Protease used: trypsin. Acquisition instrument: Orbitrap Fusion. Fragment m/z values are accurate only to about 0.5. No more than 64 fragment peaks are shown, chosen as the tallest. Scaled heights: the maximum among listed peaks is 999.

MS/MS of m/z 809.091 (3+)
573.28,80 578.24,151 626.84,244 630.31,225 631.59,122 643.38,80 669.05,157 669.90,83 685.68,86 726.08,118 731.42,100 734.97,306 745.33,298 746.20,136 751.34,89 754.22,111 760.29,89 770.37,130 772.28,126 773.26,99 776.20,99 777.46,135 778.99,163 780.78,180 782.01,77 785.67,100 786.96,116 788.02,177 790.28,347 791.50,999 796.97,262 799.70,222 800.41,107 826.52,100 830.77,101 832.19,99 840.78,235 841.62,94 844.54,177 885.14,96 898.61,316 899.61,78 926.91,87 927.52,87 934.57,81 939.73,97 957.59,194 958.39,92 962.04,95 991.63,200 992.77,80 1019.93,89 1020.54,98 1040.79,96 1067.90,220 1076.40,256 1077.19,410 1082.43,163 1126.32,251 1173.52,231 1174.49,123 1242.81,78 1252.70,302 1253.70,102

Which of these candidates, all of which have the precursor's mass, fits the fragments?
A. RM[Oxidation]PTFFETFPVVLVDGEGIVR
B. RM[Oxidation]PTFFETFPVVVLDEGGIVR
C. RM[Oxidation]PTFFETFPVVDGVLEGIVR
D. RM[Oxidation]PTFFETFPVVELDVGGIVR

RM[Oxidation]PTFFETFPVVLVDGEGIVR, option A. The b and y ions that match come to 21 for A, 17 for B, 16 for C and 14 for D.

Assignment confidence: 99%
Fragment assignments:
- 573.28: y5
- 630.31: y6
- 745.33: y7
- 844.54: y8
- 957.59: y9
- 1252.70: y12
- 1173.52: b9
- 734.97: b12^2
- 791.50: b13^2
- 898.61: b15^2
- 926.91: b16^2
- 991.63: b17^2
- 1019.93: b18^2
- 626.84: y12^2 or b10-H2O^2
- 1126.32: b20^2 or y20-H2O^2
- 746.20: y7 M+1
- 1174.49: b9 M+1
- 1253.70: y12 M+1